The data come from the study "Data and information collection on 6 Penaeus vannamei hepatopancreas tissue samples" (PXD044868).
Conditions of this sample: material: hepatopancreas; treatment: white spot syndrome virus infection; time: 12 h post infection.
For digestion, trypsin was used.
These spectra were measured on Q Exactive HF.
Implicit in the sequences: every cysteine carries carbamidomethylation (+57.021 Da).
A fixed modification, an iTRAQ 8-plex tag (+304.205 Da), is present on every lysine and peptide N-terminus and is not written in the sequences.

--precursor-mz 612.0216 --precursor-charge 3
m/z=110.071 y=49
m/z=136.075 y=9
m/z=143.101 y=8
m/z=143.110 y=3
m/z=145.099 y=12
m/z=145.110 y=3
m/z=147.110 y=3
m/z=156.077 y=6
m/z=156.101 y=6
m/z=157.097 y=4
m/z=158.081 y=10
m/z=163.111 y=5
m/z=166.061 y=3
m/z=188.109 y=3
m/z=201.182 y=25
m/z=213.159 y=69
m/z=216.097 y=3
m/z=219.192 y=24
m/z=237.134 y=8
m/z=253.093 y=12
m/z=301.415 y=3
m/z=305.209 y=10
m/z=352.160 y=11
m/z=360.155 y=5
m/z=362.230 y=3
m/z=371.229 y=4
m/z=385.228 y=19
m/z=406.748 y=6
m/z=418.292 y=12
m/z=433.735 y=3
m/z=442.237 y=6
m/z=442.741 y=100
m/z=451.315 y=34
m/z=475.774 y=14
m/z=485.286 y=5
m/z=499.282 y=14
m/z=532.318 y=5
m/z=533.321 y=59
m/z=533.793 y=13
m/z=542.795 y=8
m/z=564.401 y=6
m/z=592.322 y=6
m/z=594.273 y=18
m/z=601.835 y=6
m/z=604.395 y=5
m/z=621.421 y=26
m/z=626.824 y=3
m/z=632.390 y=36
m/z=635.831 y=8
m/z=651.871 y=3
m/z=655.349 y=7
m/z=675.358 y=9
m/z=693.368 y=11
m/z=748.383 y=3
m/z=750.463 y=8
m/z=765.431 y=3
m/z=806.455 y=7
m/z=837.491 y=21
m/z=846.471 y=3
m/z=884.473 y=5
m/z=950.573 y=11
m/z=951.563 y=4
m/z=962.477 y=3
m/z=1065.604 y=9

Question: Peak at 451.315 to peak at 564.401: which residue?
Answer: Delta = 113.086; match: leucine or isoleucine (L/I) (residue mass 113.084).

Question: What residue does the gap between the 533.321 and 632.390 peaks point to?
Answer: The gap amounts to 99.069; the matching residue is valine (V) at residue mass 99.068.

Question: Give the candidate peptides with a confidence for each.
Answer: IDVHDLSEGLK
ID confidence: near certain, 99%
Next best: nothing close

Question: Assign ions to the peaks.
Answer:
* 442.741 = b5^2
* 533.321 = b2
* 110.071 = immonium H
* 632.390 = b3
* 451.315 = y1
* 621.421 = y3
* 837.491 = y5
* 385.228 = b4^2
* 499.282 = b6^2
* 533.793 = b7-H2O^2
* 253.093 = internal HD
* 418.292 = b1
* 950.573 = y6
* 352.160 = internal DVH
* 305.209 = tag ion
* 1065.604 = y7
* 542.795 = b7^2
* 635.831 = b9^2
* 750.463 = y4
* 237.134 = internal VH
* 601.835 = y8^2
* 564.401 = y2
* 884.473 = b5
* 604.395 = a3
* 433.735 = b5-H2O^2
* 626.824 = b9-H2O^2